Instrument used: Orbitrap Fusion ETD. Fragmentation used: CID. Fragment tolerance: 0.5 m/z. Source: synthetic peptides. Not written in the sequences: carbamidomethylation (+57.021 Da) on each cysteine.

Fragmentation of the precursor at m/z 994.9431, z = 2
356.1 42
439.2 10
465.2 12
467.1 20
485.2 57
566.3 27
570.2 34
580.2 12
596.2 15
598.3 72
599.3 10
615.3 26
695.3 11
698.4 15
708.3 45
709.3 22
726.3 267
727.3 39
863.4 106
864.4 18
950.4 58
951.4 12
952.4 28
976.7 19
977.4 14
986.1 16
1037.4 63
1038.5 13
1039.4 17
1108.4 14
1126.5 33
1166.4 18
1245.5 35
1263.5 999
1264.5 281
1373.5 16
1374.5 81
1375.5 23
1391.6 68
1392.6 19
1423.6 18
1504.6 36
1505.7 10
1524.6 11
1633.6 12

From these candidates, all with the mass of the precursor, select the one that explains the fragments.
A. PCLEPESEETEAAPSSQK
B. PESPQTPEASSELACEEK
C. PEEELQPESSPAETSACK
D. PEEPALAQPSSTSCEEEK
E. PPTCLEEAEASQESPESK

C, sequence PEEELQPESSPAETSACK.

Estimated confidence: 99%
Peak annotations: y4 (465.2) | y5 (566.3) | y6 (695.3) | y8 (863.4) | y9 (950.4) | y10 (1037.4) | y12 (1263.5) | y13 (1391.6) | y14 (1504.6) | b3 (356.1) | b4 (485.2) | b5 (598.3) | b6 (726.3) | b8 (952.4) | b9 (1039.4) | b10 (1126.5) | b13 (1423.6) | b14 (1524.6) | y12-H2O (1245.5) | y13-NH3 (1374.5) | b4-H2O (467.1) | b5-H2O (580.2) | b6-H2O (708.3) | b10-H2O (1108.4) | a5 (570.2) | b5 isotope (599.3) | b6 isotope (727.3) | y8 isotope (864.4) | y9 isotope (951.4) | y10 isotope (1038.5) | y12 isotope (1264.5) | y13-NH3 isotope (1375.5) | y13 isotope (1392.6) | y14 isotope (1505.7)